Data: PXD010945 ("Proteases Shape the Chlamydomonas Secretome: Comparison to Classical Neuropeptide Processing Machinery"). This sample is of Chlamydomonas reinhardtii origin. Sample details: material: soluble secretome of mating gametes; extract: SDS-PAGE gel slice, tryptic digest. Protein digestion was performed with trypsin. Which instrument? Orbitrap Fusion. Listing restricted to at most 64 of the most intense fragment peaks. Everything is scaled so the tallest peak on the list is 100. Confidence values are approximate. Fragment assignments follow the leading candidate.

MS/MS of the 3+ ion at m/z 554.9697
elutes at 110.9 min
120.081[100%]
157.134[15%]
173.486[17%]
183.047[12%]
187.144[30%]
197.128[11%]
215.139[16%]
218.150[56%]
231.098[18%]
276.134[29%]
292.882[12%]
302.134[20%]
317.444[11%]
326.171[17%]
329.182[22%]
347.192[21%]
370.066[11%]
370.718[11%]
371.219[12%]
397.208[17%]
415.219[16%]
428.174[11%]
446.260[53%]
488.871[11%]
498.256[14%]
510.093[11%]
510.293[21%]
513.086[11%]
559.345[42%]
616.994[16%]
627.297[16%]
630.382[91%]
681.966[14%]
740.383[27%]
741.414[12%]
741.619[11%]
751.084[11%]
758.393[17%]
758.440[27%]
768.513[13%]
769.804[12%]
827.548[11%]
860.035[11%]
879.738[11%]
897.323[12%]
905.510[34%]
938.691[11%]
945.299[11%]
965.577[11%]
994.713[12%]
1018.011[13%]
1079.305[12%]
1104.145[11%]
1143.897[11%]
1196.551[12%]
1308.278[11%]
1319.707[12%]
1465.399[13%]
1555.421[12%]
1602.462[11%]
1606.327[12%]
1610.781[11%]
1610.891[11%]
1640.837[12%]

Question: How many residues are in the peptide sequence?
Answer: Residues: 15.

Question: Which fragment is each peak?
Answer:
  218.15 y2 +AK
  347.19 y3 +E
  446.26 y4 +V
  559.35 y5 +I
  630.38 y6 +A
  758.44 y7 +Q
  905.51 y8 +F
  215.14 b2 +LT
  415.22 b4 +EA
  758.39 b7 +LTE
  329.18 y3-H2O
  741.41 y7-NH3
  370.72 y7-H2O++
  197.13 b2-H2O
  326.17 b3-H2O
  397.21 b4-H2O
  510.29 b5-H2O
  740.38 b7-H2O
  187.14 a2
  231.10 int(TE)
  276.13 int(FQ)
  302.13 int(TEA)
  120.08 Imm-F

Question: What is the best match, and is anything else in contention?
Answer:
  LTEALTEFQAIVEAK [near certain]

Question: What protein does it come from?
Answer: peptidylprolyl isomerase (CHLRE_03g189800v5, A8IRU6), residues 160 to 174.